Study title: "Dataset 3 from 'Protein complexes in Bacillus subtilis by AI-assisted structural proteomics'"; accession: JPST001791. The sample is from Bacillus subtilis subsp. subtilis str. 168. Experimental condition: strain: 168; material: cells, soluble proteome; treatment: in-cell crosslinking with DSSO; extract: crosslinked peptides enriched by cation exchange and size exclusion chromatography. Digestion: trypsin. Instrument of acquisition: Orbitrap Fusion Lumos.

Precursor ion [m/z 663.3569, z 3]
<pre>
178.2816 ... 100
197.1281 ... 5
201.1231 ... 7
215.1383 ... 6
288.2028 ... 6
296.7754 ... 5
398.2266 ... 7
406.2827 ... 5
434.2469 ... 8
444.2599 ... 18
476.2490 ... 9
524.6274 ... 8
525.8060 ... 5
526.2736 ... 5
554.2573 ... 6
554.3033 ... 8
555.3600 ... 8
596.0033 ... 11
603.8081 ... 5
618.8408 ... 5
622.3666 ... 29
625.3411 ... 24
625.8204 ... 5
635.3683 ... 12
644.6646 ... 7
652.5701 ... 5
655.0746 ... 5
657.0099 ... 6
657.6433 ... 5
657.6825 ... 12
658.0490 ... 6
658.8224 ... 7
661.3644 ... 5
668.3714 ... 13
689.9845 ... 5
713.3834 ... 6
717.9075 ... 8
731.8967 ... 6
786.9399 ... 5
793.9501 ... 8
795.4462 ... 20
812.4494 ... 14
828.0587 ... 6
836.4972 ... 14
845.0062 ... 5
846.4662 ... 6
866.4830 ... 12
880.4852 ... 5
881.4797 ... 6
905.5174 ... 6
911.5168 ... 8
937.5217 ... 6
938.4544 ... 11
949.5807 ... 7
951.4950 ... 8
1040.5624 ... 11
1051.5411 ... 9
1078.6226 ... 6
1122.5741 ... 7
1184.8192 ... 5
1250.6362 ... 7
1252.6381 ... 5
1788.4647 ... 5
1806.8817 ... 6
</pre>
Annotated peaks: y2 +IR = 288.2028 | y4 +HE = 554.3033 | y5 +A = 625.3411 | y7 +GI = 795.4462 | y7^2 = 398.2266 | y8 +A = 866.4830 | y9 +A = 937.5217 | y10^2 +L = 525.8060 | y12^2 +GE = 618.8408 | y13^2 +V = 668.3714 | y14^2 +V = 717.9075 | y17^3 +TLH = 596.0033 | b5 = 554.2573 | b9 = 938.4544 | b10 +L = 1051.5411 | b10^2 = 526.2736 | b11 +A = 1122.5741 | b13 +AG = 1250.6362 | b13^2 = 625.8204 | prec-NH3^3 = 657.6825
Candidate: SDTLHVVGELAAGIAHEIR
Probability correct: 99%
Formula: C86H142N26O28
Calculated mass: 1987.0487 Da
Share of listed intensity explained: 31%
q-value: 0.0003
Source protein: Sporulation kinase E (kinE, O31661)
Position in protein: 511-529
Neutral mass: 1987.049 Da
Order not fixed by the main ion series: S1-D2, T3-H5, G8-E9, H16-E17, I18-R19